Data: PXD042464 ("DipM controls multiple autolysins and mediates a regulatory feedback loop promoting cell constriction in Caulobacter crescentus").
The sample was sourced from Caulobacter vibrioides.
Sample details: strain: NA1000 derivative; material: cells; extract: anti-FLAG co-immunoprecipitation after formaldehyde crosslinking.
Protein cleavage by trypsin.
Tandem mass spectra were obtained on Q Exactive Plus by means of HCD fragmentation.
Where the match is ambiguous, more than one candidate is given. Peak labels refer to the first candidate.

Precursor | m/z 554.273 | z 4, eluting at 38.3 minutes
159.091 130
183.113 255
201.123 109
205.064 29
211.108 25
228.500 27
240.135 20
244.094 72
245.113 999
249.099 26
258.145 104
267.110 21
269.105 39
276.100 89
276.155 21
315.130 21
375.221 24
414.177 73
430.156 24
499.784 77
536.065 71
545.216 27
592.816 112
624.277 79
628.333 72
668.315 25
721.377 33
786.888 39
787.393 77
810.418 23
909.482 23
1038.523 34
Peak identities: [(276.155, "y2"), (375.221, "y3"), (499.784, "y9++"), (592.816, "y11++"), (628.333, "y12++"), (721.377, "y13++"), (786.888, "y14++"), (258.145, "y2-H2O"), (211.108, "b2-H2O"), (624.277, "b5-H2O"), (201.123, "a2"), (244.094, "int. GEG"), (315.130, "int. AGEG"), (414.177, "int. FEH"), (545.216, "int. FEHM"), (159.091, "imm(W)")]
Best candidate: EVFEHMWAGEGRPAEIVEK, probability 0.90
Modifications: none; Matched intensity: 36%; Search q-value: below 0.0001; Species: Caulobacter vibrioides; Neutral mass: 2213.063 Da; Order not shown by the fragments: E1-H5, G9-E10, G11-I16, E18-K19